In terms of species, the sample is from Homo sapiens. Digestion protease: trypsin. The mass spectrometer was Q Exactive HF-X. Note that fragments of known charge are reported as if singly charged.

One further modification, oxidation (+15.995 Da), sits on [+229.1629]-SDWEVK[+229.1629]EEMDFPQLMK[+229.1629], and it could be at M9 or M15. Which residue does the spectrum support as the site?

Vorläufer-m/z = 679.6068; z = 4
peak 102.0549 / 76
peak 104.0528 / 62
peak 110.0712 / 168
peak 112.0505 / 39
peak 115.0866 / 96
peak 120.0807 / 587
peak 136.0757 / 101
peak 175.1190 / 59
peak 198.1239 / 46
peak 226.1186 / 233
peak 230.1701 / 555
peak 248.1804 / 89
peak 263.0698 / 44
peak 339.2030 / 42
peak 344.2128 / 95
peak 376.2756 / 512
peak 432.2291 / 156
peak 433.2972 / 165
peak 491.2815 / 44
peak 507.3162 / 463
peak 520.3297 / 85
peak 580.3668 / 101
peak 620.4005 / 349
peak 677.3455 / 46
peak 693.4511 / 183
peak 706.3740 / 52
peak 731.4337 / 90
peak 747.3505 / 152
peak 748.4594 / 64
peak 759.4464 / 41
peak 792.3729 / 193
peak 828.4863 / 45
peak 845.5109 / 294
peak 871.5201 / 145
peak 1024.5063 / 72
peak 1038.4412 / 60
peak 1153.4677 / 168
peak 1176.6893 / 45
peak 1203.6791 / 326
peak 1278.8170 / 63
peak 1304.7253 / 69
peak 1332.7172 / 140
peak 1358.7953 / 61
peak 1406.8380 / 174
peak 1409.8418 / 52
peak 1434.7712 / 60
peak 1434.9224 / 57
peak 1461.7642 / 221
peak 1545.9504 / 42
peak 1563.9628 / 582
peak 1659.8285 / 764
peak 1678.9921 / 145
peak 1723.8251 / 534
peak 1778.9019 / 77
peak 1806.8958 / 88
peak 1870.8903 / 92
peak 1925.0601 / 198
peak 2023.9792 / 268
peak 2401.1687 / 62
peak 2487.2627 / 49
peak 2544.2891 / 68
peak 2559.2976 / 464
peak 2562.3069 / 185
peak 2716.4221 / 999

M9 fits y2 at 507.3162, y3 at 620.4005 and b10 at 1723.8251; the alternative, M15, fails to. The modification resides on M9; written in full, [+229.1629]-SDWEVK[+229.1629]EEM[+15.9949]DFPQLMK[+229.1629].

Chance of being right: 0.99
Interpreted peaks:
1659.8285 → b10-CH4SO
120.0807 → F immonium
230.1701 → intact tag
1723.8251 → b10
376.2756 → y1
507.3162 → y2
620.4005 → y3
1203.6791 → b6
845.5109 → y5
1461.7642 → b8
432.2291 → b2
747.3505 → b4
1332.7172 → b7
1870.8903 → b11
731.4337 → y4-NH3
1806.8958 → b11-CH4SO
102.0549 → E immonium
1304.7253 → a7
748.4594 → y4
104.0528 → M immonium
828.4863 → y5-NH3
339.2030 → internal PQL